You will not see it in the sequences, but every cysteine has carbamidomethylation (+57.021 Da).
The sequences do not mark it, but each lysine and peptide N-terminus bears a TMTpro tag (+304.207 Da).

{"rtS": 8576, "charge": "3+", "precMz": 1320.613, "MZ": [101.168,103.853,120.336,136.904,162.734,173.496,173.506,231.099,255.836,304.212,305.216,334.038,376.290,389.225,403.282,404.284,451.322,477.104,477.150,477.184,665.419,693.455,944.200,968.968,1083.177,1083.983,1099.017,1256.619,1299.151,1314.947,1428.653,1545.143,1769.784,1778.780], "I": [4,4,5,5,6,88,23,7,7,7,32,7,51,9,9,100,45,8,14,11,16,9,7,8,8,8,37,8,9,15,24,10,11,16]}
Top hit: VPTEEEDGSSLEADMECPNQRPTESSDVDK
Confidence: 60%
Interpreted peaks: 404.284 = b1 | 376.290 = a1 | 451.322 = y1 | 1099.017 = y16^2 | 305.216 = cleaved tag | 1428.653 = y23^2 | 1778.780 = y29^2 | 665.419 = y3 | 1314.947 = p-NH3^3 | 1769.784 = y29-H2O^2 | 968.968 = y14^2 | 231.099 = TE internal

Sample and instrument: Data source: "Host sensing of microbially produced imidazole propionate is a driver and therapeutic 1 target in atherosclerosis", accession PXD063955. Organism: Mus musculus. Proteins were cut into peptides with trypsin. MS instrument: Orbitrap Fusion | fragmentation: HCD.